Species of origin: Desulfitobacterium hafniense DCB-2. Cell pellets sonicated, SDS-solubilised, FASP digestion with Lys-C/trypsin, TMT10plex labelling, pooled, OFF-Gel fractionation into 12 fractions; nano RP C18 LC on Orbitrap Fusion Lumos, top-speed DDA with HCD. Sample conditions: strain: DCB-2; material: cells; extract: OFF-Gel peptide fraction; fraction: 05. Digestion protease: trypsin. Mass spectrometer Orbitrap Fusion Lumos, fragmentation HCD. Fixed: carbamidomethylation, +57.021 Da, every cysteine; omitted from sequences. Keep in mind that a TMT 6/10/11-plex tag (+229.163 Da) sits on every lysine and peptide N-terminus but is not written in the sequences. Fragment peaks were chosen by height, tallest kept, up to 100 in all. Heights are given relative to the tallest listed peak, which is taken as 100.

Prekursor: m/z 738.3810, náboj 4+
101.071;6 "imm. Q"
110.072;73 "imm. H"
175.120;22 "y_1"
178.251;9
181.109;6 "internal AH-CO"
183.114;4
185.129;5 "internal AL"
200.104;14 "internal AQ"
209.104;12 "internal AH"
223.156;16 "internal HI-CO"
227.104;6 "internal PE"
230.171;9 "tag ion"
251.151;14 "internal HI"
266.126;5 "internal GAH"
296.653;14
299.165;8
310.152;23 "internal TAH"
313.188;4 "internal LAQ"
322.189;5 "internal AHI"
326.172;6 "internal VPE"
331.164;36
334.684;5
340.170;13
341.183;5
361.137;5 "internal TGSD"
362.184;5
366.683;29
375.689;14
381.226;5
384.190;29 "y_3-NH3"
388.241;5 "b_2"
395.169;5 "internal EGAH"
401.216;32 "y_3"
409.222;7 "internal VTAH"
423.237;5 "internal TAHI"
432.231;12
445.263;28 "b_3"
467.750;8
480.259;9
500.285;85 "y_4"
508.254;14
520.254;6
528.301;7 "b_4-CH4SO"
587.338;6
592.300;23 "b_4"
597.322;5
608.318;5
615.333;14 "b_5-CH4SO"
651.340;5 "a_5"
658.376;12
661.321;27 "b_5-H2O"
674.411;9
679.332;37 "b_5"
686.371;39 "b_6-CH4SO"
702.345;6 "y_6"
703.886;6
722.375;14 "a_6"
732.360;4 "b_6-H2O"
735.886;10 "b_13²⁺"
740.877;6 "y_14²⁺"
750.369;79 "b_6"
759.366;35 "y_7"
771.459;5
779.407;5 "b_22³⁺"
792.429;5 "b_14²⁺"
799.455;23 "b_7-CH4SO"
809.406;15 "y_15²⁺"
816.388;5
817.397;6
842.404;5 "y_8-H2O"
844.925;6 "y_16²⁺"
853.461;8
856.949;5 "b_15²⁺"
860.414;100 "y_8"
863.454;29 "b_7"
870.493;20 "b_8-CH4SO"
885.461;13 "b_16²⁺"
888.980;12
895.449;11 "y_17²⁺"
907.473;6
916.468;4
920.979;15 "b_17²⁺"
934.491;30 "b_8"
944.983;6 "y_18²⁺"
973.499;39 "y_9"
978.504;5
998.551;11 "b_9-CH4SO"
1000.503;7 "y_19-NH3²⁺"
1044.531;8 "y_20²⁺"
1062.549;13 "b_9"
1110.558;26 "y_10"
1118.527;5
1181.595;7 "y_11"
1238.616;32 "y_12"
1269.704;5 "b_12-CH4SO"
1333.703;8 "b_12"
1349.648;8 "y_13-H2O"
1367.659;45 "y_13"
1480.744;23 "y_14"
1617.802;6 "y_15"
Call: GTGM(+15.99)SALAQVTAHIEGAHITGSDVPER (very high, 99%)
Chemical formula: C121[13C]4H205N36[15N]O43S | Precursor error: +4.5 ppm | Share of listed intensity explained: 81% | Cleavages seen: 24 of 26 | Protein match: UDP-N-acetylmuramate--L-alanine ligase (murC, Q24ZG1) | Residues whose order the peaks leave open: G1-T2, P25-E26